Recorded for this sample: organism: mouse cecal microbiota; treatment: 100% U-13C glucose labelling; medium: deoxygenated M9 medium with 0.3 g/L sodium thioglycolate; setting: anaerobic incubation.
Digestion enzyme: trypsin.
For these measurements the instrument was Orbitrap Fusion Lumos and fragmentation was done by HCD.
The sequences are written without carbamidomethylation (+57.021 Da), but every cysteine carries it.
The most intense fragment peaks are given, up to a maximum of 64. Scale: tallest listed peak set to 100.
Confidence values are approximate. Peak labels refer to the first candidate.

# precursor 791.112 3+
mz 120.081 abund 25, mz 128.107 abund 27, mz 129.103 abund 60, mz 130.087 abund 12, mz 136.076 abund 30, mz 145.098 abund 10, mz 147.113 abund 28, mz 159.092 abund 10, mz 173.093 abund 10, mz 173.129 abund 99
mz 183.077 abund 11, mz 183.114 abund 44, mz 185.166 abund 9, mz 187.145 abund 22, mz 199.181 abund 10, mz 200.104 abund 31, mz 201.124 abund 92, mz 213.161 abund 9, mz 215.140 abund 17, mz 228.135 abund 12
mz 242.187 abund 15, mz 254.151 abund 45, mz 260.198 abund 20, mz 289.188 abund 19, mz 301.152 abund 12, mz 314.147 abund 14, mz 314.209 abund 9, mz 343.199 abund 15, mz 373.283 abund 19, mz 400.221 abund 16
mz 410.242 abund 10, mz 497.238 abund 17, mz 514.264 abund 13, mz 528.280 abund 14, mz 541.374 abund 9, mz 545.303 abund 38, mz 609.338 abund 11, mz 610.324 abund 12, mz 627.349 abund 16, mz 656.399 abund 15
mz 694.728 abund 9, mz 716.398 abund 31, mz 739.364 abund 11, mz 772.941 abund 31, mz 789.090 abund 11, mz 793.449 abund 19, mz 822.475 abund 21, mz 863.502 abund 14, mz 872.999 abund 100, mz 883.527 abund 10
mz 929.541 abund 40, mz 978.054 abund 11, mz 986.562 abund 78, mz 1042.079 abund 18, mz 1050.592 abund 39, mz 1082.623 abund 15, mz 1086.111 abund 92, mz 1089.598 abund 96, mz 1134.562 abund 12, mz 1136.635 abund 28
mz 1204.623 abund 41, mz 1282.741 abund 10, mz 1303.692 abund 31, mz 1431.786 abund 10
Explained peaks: 147.113: y1 +K; 260.198: y2 +I; 373.283: y3 +L; 187.145: y3^2+; 863.502: y7; 1089.598: y9 +PE; 545.303: y9^2+; 1204.623: y10 +D; 1303.692: y11 +V; 1431.786: y12 +K; 716.398: y12^2+; 772.941: y13^2+ +I; 822.475: y14^2+ +V; 872.999: y15^2+ +T; 929.541: y16^2+ +L; 986.562: y17^2+ +N; 1050.592: y18^2+ +Q; 1086.111: y19^2+ +A; 1136.635: y20^2+ +T; 201.124: b2 +VT; 400.221: b4 +AQ; 514.264: b5 +N; 627.349: b6 +L; 1282.741: b12; 129.103: y1-H2O; 130.087: y1-NH3; 242.187: y2-H2O; 978.054: y17-NH3^2+; 1042.079: y18-NH3^2+; 183.114: b2-H2O; 254.151: b3-H2O; 497.238: b5-NH3; 609.338: b6-H2O; 610.324: b6-NH3; 173.129: a2; 145.098: internal TA-CO; 173.093: internal TA; 185.166: internal VI-CO; 200.104: internal AQ; 213.161: internal VI; 215.140: internal LT; 228.135: internal NL; 301.152: internal TAQ; 314.147: internal AQN; 314.209: internal LTV; 343.199: internal KVD; 136.076: Y immonium
Candidate sequences:
1. VTAQNLTVIKVDPENNYVLIK (confidence 99%)
Modifications: none
Formula: C107H179N27O33
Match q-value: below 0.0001
Residues whose order the peaks leave open: P13-E14, N15-V18